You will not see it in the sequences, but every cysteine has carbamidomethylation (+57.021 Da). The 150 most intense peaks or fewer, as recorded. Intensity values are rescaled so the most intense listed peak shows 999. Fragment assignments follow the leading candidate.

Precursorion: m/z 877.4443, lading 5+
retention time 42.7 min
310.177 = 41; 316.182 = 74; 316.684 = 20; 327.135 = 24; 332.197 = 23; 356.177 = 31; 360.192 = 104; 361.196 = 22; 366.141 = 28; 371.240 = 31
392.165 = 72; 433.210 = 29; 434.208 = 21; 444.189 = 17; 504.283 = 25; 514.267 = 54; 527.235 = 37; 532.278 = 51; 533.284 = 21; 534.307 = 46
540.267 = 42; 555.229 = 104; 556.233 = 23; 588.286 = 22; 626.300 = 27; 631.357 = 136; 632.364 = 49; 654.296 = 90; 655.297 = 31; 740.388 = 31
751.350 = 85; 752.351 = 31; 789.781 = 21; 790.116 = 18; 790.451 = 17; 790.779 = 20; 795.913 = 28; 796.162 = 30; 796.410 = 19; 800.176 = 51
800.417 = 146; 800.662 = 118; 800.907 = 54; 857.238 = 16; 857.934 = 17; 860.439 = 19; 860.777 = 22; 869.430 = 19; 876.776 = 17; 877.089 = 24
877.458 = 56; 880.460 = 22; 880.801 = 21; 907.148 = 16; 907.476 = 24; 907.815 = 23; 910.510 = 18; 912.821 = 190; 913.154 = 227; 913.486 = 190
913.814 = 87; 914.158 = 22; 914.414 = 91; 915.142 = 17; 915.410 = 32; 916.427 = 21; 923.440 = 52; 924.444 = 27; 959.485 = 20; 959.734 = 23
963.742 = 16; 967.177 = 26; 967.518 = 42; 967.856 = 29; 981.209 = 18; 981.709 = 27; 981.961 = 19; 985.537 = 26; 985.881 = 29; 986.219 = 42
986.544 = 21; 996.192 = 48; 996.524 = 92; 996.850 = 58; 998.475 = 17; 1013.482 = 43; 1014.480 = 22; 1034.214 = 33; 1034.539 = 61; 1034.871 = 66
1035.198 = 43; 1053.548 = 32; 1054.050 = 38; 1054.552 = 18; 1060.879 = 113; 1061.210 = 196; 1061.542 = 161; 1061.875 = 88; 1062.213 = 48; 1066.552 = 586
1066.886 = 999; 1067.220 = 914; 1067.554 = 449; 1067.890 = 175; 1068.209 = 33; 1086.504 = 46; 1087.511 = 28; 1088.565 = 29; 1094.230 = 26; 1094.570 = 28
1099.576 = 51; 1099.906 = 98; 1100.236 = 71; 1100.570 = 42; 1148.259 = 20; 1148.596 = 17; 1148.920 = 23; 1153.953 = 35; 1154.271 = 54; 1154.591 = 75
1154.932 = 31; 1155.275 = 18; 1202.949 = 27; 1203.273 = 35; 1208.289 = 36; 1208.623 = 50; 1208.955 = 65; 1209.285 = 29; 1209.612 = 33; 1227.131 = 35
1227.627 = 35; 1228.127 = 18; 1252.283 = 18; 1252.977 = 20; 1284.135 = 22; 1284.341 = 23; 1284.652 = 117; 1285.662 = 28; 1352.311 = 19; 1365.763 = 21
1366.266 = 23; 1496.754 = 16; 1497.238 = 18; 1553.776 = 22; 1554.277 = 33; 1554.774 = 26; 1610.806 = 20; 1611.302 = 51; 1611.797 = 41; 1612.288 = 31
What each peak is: 371.24 y3; 534.31 y4; 631.36 y5; 316.18 y5^2; 880.46 y22^3; 912.82 y23^3; 967.18 y24^3; 996.19 y25^3; 1034.21 y26^3; 1066.55 y27^3; 1099.58 y28^3; 1208.29 y30^3; 433.21 b4; 532.28 b5; 923.44 b8; 1086.50 b9; 514.27 b5-18; 504.28 a5; 360.19 internal PYV; 392.17 internal PMY; 555.23 internal PMYY; 588.29 internal PYVPM; 654.30 internal PMYYV; 751.35 internal PYVPMY; 316.68 y5^2+i; 361.20 internal PYV+i; 533.28 b5+i; 556.23 internal PMYY+i; 632.36 y5+i; 655.30 internal PMYYV+i; 752.35 internal PYVPMY+i; 880.80 y22^3+i; 913.15 y23^3+i; 913.49 y23^3+2i; 913.81 y23^3+3i; 924.44 b8+i; 967.52 y24^3+i; 967.86 y24^3+2i; 996.52 y25^3+i; 996.85 y25^3+2i; 1034.54 y26^3+i; 1034.87 y26^3+2i; 1035.20 y26^3+3i; 1066.89 y27^3+i; 1067.22 y27^3+2i; 1067.55 y27^3+3i; 1087.51 b9+i; 1099.91 y28^3+i; 1100.24 y28^3+2i; 1100.57 y28^3+3i; 1208.62 y30^3+i; 1208.96 y30^3+2i; 1209.29 y30^3+3i
Assignment: TAPYVPMYYVPNSYPYYGTNLYQRRPAIAINNPYVPR with an M+1 precursor
Chance of being right: 50%
Close rivals: TAPYVPMYYVPNSYPYYGTNLYQRRPAIAIN[+0.9840]NPYVPR 20%; TAPYVPMYYVPN[+0.9840]SYPYYGTNLYQRRPAIAINNPYVPR 5%; TAPYVPMYYVPNSYPYYGTN[+0.9840]LYQRRPAIAINNPYVPR 5%; something else 20%
Measured neutral mass: 4382.185 Da (M+1 peak)

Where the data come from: Sample organism: Homo sapiens. Sample details: material: breast milk. Enzyme used for proteolysis: trypsin. Spectra were acquired by HCD fragmentation.